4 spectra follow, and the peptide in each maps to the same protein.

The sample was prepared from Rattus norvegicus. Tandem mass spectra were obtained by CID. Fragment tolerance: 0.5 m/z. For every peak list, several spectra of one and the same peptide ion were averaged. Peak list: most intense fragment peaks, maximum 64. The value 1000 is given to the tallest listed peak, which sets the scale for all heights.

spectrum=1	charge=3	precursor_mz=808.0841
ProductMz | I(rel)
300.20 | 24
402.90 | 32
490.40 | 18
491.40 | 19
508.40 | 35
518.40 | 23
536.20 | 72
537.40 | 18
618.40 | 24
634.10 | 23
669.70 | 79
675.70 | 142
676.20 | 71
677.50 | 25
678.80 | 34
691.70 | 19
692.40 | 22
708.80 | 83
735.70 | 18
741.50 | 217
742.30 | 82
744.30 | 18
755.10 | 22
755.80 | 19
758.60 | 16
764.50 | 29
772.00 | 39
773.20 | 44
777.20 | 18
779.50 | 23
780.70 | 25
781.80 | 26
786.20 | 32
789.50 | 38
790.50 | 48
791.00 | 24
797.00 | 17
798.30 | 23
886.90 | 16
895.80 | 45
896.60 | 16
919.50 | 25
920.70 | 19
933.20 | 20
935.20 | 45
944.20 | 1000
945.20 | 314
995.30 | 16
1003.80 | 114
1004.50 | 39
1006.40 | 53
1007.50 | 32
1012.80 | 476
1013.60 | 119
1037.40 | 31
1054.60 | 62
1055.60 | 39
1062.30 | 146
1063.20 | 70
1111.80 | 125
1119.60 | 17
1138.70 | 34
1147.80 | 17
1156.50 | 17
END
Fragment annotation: 618.40 is y(5) | 919.50 is y(7) | 1006.40 is y(8) | 634.10 is y(10)++ | 944.20 is y(16)++ | 1012.80 is y(17)++ | 675.70 is y(17)+++ | 1062.30 is y(18)++ | 1111.80 is y(19)++ | 741.50 is y(19)+++ | 300.20 is b(3) | 536.20 is b(5) | 1054.60 is b(18)++ | 518.40 is b(5)-H2O | 708.80 is b(13)++ or y(18)+++ | 1003.80 is y(17)-H2O++ or y(17)-NH3++
What it could be:
1) SIVVHPTAGYMFLSDWFRPAK | 99%

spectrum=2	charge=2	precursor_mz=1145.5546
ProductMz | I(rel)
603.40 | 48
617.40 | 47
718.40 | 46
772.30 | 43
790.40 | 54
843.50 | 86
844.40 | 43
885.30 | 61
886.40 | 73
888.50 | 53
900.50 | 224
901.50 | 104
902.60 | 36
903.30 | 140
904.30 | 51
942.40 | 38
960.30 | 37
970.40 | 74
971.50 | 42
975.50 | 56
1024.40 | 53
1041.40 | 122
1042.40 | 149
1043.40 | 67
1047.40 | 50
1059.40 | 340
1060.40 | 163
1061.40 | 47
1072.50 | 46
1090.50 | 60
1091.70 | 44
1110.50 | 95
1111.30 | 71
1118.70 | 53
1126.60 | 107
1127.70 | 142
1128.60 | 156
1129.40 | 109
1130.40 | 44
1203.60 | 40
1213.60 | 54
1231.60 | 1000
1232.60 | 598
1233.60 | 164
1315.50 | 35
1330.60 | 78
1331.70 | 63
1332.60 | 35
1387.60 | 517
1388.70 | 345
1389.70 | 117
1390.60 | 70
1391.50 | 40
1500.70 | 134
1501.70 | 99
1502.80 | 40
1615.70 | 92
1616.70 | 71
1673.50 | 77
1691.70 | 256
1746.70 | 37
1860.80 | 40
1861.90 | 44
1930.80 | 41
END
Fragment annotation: 617.40 is y(5) | 843.50 is y(7) | 900.50 is y(8) | 1047.40 is y(9) | 1231.60 is y(11) | 1330.60 is y(12) | 1387.60 is y(13) | 1500.70 is y(14) | 1615.70 is y(15) | 1860.80 is y(17) | 903.30 is b(9) | 960.30 is b(10) | 1059.40 is b(11) | 1126.60 is y(10)-H2O | 1213.60 is y(11)-H2O | 772.30 is b(8)-H2O | 885.30 is b(9)-H2O | 886.40 is b(9)-NH3 | 942.40 is b(10)-H2O | 1041.40 is b(11)-H2O | 1042.40 is b(11)-NH3 | 844.40 is y(7) M+1 | 901.50 is y(8) M+1 | 904.30 is b(9) M+1 | 1043.40 is b(11)-NH3 M+1 | 1060.40 is b(11) M+1 | 1232.60 is y(11) M+1 | 1331.70 is y(12) M+1 | 1388.70 is y(13) M+1 | 1501.70 is y(14) M+1 | 1616.70 is y(15) M+1 | 1861.90 is y(17) M+1
What it could be:
1) SGADVNMDIGVSPFGPETIIDR | 99%

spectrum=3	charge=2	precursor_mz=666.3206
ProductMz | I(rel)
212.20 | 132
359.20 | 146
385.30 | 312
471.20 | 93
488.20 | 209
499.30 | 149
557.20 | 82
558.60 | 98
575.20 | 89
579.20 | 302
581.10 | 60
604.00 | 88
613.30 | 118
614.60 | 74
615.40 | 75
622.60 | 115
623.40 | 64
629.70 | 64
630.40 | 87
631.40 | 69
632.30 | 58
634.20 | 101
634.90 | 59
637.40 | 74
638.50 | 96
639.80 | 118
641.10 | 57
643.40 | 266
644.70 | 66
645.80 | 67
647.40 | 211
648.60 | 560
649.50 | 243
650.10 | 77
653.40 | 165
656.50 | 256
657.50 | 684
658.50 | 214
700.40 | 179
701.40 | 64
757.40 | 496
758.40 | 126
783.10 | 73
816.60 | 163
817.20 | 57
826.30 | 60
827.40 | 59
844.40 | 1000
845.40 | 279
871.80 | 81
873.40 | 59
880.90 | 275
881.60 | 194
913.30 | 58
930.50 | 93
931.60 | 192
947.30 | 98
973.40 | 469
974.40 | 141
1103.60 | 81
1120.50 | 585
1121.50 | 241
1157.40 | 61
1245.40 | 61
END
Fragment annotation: 385.30 is y(3) | 499.30 is y(4) | 613.30 is y(5) | 700.40 is y(6) | 757.40 is y(7) | 844.40 is y(8) | 973.40 is y(9) | 1120.50 is y(10) | 212.20 is b(2) | 359.20 is b(3) | 488.20 is b(4) | 575.20 is b(5) | 632.30 is b(6) | 947.30 is b(9) | 1157.40 is b(11) | 826.30 is y(8)-H2O | 1103.60 is y(10)-NH3 | 471.20 is b(4)-NH3 | 557.20 is b(5)-H2O | 657.50 is precursor-H2O++ | 758.40 is y(7) M+1 | 845.40 is y(8) M+1 | 974.40 is y(9) M+1 | 1121.50 is y(10) M+1
What it could be:
1) PNFESGSNNPIR | 99%

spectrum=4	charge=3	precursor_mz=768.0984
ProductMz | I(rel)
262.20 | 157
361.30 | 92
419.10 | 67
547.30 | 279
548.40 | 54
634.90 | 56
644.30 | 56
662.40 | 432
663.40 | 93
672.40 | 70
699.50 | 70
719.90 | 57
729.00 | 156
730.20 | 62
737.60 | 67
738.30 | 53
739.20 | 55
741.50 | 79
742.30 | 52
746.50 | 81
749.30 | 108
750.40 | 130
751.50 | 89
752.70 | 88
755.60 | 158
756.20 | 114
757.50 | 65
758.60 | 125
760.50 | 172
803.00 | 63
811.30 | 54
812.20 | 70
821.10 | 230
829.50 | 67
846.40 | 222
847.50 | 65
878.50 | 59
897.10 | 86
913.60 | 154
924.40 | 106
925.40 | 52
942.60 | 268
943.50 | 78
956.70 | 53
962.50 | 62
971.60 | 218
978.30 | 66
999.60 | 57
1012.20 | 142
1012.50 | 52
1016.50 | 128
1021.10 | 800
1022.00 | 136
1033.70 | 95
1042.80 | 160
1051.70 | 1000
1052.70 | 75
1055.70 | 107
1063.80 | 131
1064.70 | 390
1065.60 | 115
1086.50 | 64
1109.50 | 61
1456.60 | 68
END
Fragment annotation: 262.20 is y(2) | 361.30 is y(3) | 547.30 is y(4) | 662.40 is y(5) | 846.40 is y(7) | 1016.50 is y(9) | 737.60 is y(14)++ | 978.30 is y(19)++ | 1051.70 is y(20)++ | 419.10 is b(4) | 829.50 is b(8) | 999.60 is b(10) | 1086.50 is b(11) | 821.10 is b(17)++ | 878.50 is b(18)++ | 1021.10 is b(20)++ | 1064.70 is b(21)++ | 644.30 is y(5)-H2O | 757.50 is y(6)-H2O | 1042.80 is y(20)-H2O++ | 634.90 is b(13)-H2O++ | 719.90 is b(15)-H2O++ | 755.60 is b(16)-H2O++ | 812.20 is b(17)-H2O++ | 962.50 is b(19)-H2O++ | 1012.20 is b(20)-H2O++ | 1055.70 is b(21)-H2O++ | 942.60 is b(9) or y(18)++ | 971.60 is b(19)++ or a(10) | 548.40 is y(4) M+1 | 663.40 is y(5) M+1 | 847.50 is y(7) M+1
What it could be:
1) TVFAPLSLLGSSLGLALDWVSR | 99%

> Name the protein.
Low-density lipoprotein receptor-related protein 2 (Lrp2, P98158).